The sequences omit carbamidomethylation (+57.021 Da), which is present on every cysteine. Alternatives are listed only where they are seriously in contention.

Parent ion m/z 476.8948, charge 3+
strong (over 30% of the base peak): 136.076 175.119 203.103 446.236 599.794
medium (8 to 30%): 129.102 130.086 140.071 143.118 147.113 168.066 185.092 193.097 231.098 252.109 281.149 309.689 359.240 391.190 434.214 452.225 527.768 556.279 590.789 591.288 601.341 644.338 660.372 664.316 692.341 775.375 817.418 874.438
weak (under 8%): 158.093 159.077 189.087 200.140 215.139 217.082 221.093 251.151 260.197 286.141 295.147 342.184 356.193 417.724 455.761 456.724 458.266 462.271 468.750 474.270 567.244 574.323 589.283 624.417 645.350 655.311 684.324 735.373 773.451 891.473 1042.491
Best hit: TESGYGSESSLRR (99%)
Intensity explained: 58%
Species: Homo sapiens
Measured neutral mass: 1427.663 Da
Fragment assignments: 599.79 y11++, 203.10 a2, 136.08 imm(Y), 175.12 y1, 446.24 y8++, 231.10 b2, 556.28 y10++, 874.44 y8-NH3, 527.77 y9++, 664.32 y12++, 193.10 int GY-CO, 817.42 y7-NH3, 591.29 y11-NH3++, 601.34 y5-NH3, 309.69 y5++, 590.79 y11-H2O++, 217.08 int ES, 655.31 y12-H2O++, 417.72 y7++, 189.09 int ES-CO, 221.09 int GY, 158.09 y1-NH3, 891.47 y8

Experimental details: The specimen is from Homo sapiens. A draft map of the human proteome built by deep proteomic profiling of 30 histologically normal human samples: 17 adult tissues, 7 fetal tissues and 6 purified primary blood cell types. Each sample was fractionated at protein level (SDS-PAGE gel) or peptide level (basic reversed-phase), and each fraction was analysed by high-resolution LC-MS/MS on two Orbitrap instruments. For digestion, trypsin was used. Fragmentation type: HCD.